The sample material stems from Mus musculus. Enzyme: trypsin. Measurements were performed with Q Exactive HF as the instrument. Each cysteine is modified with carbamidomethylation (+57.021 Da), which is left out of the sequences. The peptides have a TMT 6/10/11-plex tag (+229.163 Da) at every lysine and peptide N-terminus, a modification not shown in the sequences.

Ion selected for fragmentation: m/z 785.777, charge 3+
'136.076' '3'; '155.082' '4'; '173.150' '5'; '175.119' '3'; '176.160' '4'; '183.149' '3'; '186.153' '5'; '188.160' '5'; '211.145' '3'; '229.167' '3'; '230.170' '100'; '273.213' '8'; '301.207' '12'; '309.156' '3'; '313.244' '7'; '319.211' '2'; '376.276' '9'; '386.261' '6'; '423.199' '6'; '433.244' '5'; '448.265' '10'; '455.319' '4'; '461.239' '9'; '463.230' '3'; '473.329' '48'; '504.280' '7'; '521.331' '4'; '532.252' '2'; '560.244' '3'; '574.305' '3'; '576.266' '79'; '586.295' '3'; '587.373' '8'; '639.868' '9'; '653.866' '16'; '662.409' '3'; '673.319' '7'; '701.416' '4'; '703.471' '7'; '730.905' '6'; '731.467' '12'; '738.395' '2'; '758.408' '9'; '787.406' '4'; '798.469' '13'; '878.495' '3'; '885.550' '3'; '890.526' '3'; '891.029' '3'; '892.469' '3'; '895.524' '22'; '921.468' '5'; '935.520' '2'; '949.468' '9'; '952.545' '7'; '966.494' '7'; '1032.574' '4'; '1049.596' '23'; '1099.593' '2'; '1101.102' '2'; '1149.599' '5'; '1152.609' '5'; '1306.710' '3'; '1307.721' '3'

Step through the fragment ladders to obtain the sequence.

The precursor, m/z 785.777 with charge state 3+, has neutral mass 2354.309 Da.

y ladder as read from the C-terminus, with water plus a proton (19.018) as the base:
y1 376.276: +357.258 = K(+229.16)
y2 473.329: +97.053 = P
y3 587.373: +114.044 = N
y4 701.416: +114.043 = N
y5 798.469: +97.053 = P
y6 895.524: +97.055 = P
y7 952.545: +57.021 = G
y8 1049.596: +97.051 = P
Last y -> MH+ (whole peptide): 1305.72 = a stretch of undetermined residues

b ions, from the N-terminus, starting at a proton (1.007):
b1 301.207: +300.200 = A with the terminal +229.16
b2 461.239: +160.032 = C(+57.02)
b3 576.266: +115.027 = D
b4 673.319: +97.053 = P
b6 949.468: +276.149 = a gap that may be L/I + Y (this step gives no order)

Joining the ladders at b 949.468 and y 1049.596: 357.26 = K(+229.16)

Together the steps give ACDP[276.149 Da]KPGPPNNPK, with each open stretch written as its mass.

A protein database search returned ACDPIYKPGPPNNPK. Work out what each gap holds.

IY weighs 276.147, for the gap of 276.149.
Its calculated mass is 2354.303 Da, and the precursor gives 2354.309.

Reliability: 99%
Assignments: 136.076 [immonium Y]; 155.082 [internal PG]; 183.149 [internal PI-CO]; 211.145 [internal PI]; 230.170 [whole tag]; 273.213 [a(1)]; 301.207 [b(1)]; 309.156 [internal PPN]; 376.276 [y(1)]; 423.199 [internal PPNN]; 433.244 [a(2)]; 448.265 [y(6)^2]; 455.319 [y(2)-H2O]; 461.239 [b(2)]; 463.230 [internal PGPPN]; 473.329 [y(2)]; 521.331 [internal YK]; 576.266 [b(3)]; 587.373 [y(3)]; 653.866 [b(7)^2]; 673.319 [b(4)]; 701.416 [y(4)]; 730.905 [b(9)^2]; 731.467 [internal PIYK]; 798.469 [y(5)]; 878.495 [y(6)-NH3]; 890.526 [y(12)^2]; 891.029 [y(12)^2 iso1]; 895.524 [y(6)]; 921.468 [a(6)]; 935.520 [y(7)-NH3]; 949.468 [b(6)]; 952.545 [y(7)]; 1032.574 [y(8)-NH3]; 1049.596 [y(8)]